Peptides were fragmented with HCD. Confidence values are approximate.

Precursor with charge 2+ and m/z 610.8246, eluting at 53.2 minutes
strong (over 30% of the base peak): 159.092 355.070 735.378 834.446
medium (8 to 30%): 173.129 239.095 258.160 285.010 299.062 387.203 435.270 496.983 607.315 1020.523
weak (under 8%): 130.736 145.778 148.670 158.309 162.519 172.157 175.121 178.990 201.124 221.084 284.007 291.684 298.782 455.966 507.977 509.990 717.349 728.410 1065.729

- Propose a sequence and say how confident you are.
  1. SLWVQGDIFR (0.99)

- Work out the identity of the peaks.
  159.092: Imm-W
834.446: y7
735.378: y6
173.129: a2
607.315: y5
1020.523: y8
387.203: b3
435.270: y3
201.124: b2
175.121: y1

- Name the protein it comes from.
  Dual specificity protein phosphatase CDC14A (CDC14A, Q9UNH5), residues 330 to 339.

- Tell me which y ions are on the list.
  y1, y3, y5, y6, y7 and y8.

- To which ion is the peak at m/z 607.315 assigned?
  What appears at m/z 607.315 is y5, namely the last 5 residues (GDIFR), charge 1+.

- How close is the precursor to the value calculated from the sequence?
  With a calculated m/z of 610.8248, the error comes to -0.3 ppm.